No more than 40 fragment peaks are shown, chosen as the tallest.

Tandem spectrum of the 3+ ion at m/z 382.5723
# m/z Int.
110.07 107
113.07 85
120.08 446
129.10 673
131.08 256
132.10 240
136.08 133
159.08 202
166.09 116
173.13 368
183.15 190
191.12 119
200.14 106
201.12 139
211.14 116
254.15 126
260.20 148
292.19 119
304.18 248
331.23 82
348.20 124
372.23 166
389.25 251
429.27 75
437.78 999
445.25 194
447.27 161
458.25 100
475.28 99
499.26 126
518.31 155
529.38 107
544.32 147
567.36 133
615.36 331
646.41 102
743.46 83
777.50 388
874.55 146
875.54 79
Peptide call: ASLPPLHVAKL (prob. 99%)
Modified residues: none | Chemical formula: C54H92N14O13 | Calculated mass: 1144.6968 Da | Error: -1.5 ppm | Matched intensity: 56% | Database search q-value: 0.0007 | Residues the ladder does not order: A1-S2, P5-L6, H7-V8
Annotated peaks:
y1 132.10
y2 260.20
y3 331.23
y5 567.36
y7 777.50
y7^2 389.25
y8 874.55
y8^2 437.78
y8^3 292.19
b2 159.08
y8-NH3^2 429.27
b3-H2O 254.15
a2 131.08
PLH internal 348.20
PPLH internal 445.25
PLHV internal 447.27
PLHVA internal 518.31
PPLHV internal 544.32
PPLHVA internal 615.36
PLHVAK internal 646.41
H immonium 110.07

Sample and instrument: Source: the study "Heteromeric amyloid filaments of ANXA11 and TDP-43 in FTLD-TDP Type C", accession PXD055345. Sample organism: Homo sapiens. Sample conditions: material: prefrontal cortex, sarkosyl-insoluble filament extract; clinical group: FTLD-TDP type C; extract: sarkosyl-insoluble, chymotrypsin digest; fraction: 1. Digestion enzyme: chymotrypsin. For these measurements the instrument was Q Exactive Plus and fragmentation was done by HCD.